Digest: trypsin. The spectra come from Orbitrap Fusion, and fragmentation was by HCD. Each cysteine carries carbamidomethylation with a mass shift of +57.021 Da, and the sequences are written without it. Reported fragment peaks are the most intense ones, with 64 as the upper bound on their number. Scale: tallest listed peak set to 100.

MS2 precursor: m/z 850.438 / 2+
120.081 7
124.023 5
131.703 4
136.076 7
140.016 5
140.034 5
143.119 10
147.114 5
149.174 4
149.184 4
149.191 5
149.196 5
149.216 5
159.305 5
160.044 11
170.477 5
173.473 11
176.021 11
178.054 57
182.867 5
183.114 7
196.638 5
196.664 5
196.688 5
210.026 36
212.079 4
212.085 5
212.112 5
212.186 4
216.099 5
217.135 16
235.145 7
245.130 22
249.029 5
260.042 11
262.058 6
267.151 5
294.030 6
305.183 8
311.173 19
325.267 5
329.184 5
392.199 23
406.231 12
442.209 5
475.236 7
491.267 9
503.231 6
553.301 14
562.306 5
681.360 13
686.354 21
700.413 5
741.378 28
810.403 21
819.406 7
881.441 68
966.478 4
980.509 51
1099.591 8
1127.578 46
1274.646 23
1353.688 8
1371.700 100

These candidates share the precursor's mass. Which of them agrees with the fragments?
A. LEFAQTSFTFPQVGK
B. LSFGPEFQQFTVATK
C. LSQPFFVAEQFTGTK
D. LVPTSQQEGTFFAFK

C, sequence LSQPFFVAEQFTGTK.

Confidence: very strong, 99%
Peak assignments: imm(F) at 120.081, y1 at 147.114, b2-H2O at 183.114, int. SQ at 216.099, int. PF-CO at 217.135, int. PF at 245.130, y3 at 305.183, b3-H2O at 311.173, b3 at 329.184, int. PFF at 392.199, y4 at 406.231, int. PFFV at 491.267, y5 at 553.301, int. PFFVA at 562.306, y6 at 681.360, y12 2+ at 686.354, y13-H2O 2+ at 741.378, y7 at 810.403, y8 at 881.441, y9 at 980.509, y10 at 1127.578, y11 at 1274.646, y12-H2O at 1353.688, y12 at 1371.700